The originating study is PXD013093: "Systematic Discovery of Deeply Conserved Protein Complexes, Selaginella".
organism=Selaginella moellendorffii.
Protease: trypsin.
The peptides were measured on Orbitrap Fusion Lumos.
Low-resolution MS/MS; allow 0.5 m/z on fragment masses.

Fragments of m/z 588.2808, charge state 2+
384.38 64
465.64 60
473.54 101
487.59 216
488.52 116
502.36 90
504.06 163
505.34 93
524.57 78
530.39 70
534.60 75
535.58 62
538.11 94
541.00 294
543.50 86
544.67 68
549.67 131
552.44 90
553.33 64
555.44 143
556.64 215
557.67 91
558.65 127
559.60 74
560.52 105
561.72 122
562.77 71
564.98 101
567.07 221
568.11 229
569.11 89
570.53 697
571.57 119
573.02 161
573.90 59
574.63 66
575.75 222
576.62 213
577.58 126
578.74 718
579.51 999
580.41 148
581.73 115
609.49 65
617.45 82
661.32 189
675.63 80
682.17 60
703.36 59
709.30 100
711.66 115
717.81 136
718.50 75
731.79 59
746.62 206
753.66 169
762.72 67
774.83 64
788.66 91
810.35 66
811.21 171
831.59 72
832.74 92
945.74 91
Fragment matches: y4 = 504.06 | precursor-H2O++ = 579.51 | y5 = 617.45
Ranking:
1. ESNVELEEAR (confidence 0.90)
Mods: none; Calculated mass: 1174.5466 Da; Mass error: +0.4 ppm; Matched intensity: 13%; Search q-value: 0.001; Residues the ladder does not order: E1-E5, E7-R10